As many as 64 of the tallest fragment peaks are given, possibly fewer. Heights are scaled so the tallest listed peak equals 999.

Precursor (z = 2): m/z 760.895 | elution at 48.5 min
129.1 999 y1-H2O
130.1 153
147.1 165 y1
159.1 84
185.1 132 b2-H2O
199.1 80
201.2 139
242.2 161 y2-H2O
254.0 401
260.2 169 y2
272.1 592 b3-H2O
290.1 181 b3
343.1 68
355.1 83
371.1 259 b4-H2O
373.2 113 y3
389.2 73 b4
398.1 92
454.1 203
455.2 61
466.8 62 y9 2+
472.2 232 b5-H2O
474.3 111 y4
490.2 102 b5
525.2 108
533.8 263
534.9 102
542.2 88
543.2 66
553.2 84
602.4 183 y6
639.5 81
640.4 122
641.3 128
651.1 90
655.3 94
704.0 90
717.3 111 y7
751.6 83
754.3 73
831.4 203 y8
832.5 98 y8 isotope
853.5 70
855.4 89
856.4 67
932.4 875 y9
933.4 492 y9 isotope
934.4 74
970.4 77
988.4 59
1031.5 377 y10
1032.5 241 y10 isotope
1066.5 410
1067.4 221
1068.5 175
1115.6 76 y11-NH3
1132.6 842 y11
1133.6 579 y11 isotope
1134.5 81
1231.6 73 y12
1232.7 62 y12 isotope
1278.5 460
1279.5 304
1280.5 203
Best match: DSSVTVTNDGATILK (prob. 99%)
PTMs: none; Calculated mass: 1519.7730 Da; Matched intensity: 60%; Bond coverage: 11 of 14; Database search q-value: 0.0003; From protein: T-complex protein 1 subunit beta (cct2.L, A0A1L8GYM0); Protein positions: 58-72; Neutral mass: 1519.775 Da

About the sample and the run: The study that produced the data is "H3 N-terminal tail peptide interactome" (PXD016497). The sample originates from Xenopus laevis. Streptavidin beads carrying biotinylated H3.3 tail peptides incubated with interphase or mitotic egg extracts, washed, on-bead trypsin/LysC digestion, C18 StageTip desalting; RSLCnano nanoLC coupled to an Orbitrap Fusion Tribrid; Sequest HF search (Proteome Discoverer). Experimental condition: material: egg extract; extract: biotinylated H3.3 N-terminal tail peptide pull-down, streptavidin beads. Digestion protease: trypsin. Fragmentation type: HCD. Expect fragment mass errors of up to 0.5 m/z.